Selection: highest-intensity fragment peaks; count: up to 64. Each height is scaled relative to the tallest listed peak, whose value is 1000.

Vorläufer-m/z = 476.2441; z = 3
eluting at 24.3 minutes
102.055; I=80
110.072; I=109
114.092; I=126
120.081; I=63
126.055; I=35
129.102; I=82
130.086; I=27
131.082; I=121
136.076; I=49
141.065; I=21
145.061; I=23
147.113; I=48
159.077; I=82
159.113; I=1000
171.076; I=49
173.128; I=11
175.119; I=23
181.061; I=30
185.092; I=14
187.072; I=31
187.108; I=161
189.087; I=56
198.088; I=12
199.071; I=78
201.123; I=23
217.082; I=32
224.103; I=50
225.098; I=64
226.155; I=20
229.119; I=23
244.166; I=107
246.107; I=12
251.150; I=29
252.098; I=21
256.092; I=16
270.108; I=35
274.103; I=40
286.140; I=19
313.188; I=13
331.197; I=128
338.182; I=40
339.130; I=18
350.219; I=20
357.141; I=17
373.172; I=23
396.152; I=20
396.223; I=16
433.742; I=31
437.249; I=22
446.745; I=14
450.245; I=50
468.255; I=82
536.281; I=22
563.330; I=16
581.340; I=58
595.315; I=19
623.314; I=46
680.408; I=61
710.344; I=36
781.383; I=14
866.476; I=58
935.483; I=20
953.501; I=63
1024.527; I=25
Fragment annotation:
m/z 159.113: a2
m/z 187.108: b2
m/z 331.197: y3
m/z 131.082: internal-SA-CO
m/z 110.072: imm H
m/z 244.166: y2
m/z 159.077: internal-SA
m/z 468.255: y4
m/z 129.102: y1-H2O
m/z 102.055: imm E
m/z 199.071: internal-ES-H2O
m/z 225.098: internal-HS
m/z 953.501: y9
m/z 680.408: y6
m/z 866.476: y8
m/z 581.340: y5
m/z 189.087: internal-ES-CO
m/z 450.245: y4-H2O
m/z 147.113: y1
m/z 274.103: internal-SGE
m/z 338.182: internal-LHS
m/z 217.082: internal-ES
m/z 433.742: y8++
m/z 187.072: internal-GE
m/z 251.150: internal-LH
m/z 130.086: y1-NH3
m/z 1024.527: y10
m/z 373.172: internal-SGEV
m/z 229.119: internal-VE
m/z 145.061: internal-SG
m/z 201.123: internal-VE-CO
m/z 437.249: internal-VLHS
m/z 141.065: internal-SA-H2O
m/z 226.155: y2-H2O
m/z 935.483: y9-H2O
m/z 350.219: internal-VLH
m/z 286.140: internal-GEV
m/z 256.092: internal-SGE-H2O
m/z 563.330: y5-H2O
m/z 396.223: y7-H2O++
m/z 185.092: internal-SP
m/z 313.188: y3-H2O
m/z 246.107: internal-SAS
Match: SVESASGEVLHSPK [confident]
Modified residues: none | Mass error: +0.3 ppm | Matched intensity: 81% | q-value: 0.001 | Source protein: Alpha-2-HS-glycoprotein (Ahsg, P24090) | Precursor neutral mass: 1425.710 Da | Order not shown by the fragments: S1-V2, E3-S4, G7-E8

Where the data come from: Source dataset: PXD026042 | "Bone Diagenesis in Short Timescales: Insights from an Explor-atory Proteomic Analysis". The specimen is from Rattus rattus. Sample details: material: limb bone; extract: acid-insoluble guanidine hydrochloride extract. Proteins were subjected to digestion with trypsin. Spectra were acquired on Q Exactive HF.